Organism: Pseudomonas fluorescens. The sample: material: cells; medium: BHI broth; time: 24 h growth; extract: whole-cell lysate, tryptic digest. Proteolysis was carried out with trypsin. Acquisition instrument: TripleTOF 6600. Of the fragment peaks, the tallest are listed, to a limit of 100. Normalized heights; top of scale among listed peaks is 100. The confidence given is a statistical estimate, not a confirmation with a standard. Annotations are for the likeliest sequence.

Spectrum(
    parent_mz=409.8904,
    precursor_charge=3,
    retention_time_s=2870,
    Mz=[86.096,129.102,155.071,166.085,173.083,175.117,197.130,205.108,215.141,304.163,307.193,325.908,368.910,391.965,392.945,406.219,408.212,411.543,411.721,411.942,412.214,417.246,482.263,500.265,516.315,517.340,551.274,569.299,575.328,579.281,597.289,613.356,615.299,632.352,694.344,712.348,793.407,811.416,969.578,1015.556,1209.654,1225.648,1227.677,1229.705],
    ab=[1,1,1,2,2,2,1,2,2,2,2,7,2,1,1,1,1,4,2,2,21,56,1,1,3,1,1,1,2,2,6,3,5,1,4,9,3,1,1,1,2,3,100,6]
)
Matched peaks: y1 +R (175.117), y2 +E (304.163), y3 +L (417.246), y4 +V (516.315), y5 +P (613.356), y5^2+ (307.193), b4 (500.265), b5 +D (615.299), b6 +P (712.348), b7 +V (811.416), b7^2+ (406.219), b4-H2O (482.263), b5-H2O (597.289), b6-H2O (694.344), b7-H2O (793.407), imm(L/I) (86.096)
Candidates:
1. EKLEDPVLER, 99%
Chemical formula: C53H90N14O19
Monoisotopic mass: 1226.6507 Da
Mass error: -1.1 ppm
Bond coverage: 6 of 9
Order not shown by the fragments: E1-E4